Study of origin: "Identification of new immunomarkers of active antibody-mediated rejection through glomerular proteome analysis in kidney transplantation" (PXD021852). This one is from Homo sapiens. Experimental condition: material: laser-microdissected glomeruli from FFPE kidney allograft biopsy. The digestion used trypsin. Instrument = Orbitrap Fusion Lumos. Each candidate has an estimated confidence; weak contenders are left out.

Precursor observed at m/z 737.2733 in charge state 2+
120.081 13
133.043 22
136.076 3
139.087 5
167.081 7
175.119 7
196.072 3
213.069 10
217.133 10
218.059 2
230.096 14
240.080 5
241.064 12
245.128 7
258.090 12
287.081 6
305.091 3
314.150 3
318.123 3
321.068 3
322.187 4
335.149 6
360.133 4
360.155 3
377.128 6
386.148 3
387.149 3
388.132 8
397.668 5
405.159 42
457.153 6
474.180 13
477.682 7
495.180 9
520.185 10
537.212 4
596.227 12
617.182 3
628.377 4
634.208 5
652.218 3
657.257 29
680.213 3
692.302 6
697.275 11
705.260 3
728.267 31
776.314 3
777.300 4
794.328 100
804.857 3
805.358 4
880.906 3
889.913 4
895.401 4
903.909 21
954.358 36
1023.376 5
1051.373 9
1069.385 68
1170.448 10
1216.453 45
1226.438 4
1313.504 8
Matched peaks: 175.12: y1 +R, 335.15: y2 +C(+57.02), 495.18: y3 +C(+57.02), 596.23: y4 +T, 697.28: y5 +T, 794.33: y6 +P, 397.67: y6^2, 954.36: y7 +C(+57.02), 477.68: y7^2, 1069.39: y8 +S(+27.99), 1216.45: y9 +F, 1313.50: y10 +P, 657.26: y10^2, 258.09: b2 +C(+57.02)P, 405.16: b3 +F, 520.19: b4 +S(+27.99), 680.21: b5 +C(+57.02), 318.12: y2-NH3, 776.31: y6-H2O, 777.30: y6-NH3, 1051.37: y8-H2O, 240.08: b2-H2O, 387.15: b3-H2O, 133.04: a1, 230.10: a2, 652.22: a5, 728.27: prec-H2O^2, 217.13: internal PF-CO, 245.13: internal PF, 321.07: internal C(+57.02)C(+57.02), 360.16: internal PFS(+27.99), 120.08: immonium F
Hits:
#1 C(+57.02)PFS(+27.99)C(+57.02)PTTC(+57.02)C(+57.02)R	90%
Modified residues: carbamidomethylation on C1, formylation on S4, carbamidomethylation on C5, carbamidomethylation on C9 and carbamidomethylation on C10
Molecular formula: C57H88N18O20S4
Monoisotopic mass: 1472.5305 Da
Precursor error: +1.0 ppm
Source protein: Keratin-associated protein 4-3 (KRTAP4-3, Q9BYR4)
Measured neutral mass: 1472.532 Da
Residues the ladder does not order: none